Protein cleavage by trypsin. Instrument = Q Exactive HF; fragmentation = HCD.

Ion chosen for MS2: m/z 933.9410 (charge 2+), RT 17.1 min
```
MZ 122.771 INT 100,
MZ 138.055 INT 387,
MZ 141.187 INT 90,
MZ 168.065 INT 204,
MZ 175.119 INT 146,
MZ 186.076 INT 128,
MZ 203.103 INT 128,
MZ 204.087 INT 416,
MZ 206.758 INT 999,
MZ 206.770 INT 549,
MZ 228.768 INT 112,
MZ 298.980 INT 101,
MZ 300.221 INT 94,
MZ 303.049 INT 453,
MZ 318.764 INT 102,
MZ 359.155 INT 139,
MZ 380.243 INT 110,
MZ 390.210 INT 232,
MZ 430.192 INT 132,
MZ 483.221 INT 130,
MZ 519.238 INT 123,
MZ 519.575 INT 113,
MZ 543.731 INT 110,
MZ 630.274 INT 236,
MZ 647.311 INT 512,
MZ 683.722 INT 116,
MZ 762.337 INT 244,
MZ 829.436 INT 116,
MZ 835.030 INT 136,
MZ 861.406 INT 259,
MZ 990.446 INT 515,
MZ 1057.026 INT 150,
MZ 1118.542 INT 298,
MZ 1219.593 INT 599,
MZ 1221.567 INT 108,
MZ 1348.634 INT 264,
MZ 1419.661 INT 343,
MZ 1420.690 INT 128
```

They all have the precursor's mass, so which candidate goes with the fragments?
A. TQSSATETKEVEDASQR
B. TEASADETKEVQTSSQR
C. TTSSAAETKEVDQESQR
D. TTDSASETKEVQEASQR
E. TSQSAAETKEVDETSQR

Chosen: C (TTSSAAETKEVDQESQR). For the b and y ions, the match counts are 2 for A, 2 for B, 12 for C, 3 for D and 2 for E.

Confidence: 0.99
Matched peaks: 175.119 y1, 390.210 y3, 647.311 y5, 762.337 y6, 861.406 y7, 990.446 y8, 1118.542 y9, 1219.593 y10, 1419.661 y12, 203.103 b2, 519.238 b6, 1348.634 b13, 359.155 b4-H2O, 430.192 b5-H2O, 630.274 b7-H2O